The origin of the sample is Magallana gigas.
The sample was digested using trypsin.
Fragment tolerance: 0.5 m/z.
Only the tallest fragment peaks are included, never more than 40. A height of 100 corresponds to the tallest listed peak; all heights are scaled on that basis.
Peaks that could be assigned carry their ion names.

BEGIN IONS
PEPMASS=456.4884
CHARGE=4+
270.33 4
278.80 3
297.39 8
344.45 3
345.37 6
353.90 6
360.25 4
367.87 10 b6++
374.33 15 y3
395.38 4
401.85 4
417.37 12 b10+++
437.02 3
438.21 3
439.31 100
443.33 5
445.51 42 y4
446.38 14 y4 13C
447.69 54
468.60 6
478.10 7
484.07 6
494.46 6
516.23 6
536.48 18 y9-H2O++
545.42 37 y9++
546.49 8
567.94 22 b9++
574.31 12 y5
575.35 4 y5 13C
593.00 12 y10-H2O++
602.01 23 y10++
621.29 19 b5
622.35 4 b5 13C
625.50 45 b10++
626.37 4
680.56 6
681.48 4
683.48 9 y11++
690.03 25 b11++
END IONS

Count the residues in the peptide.
Peptide length = 15 residues.

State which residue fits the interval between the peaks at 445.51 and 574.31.
Here the gap is 128.80, a match for glutamate (E) with its residue mass of 129.04.

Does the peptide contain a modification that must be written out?
Modifications to report: none.

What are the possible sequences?
DKVDYIRPFDEANLK
Confidence in the match: almost certain